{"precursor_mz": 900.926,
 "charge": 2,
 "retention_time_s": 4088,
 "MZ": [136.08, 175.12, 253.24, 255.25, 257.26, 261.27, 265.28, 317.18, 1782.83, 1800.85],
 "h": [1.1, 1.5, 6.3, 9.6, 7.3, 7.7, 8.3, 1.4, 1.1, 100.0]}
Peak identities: 136.08 -> imm(Y), 175.12 -> y1, 1800.85 -> precursor
ID: (+304.21)-NQGGSSWEEPYSR 60%
Measured neutral mass: 1799.837 Da

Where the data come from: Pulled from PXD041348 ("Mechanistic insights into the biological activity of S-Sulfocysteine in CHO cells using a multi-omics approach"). The sample originates from Cricetulus griseus. Protease for the digest: trypsin. Mass spectrometer: timsTOF Pro.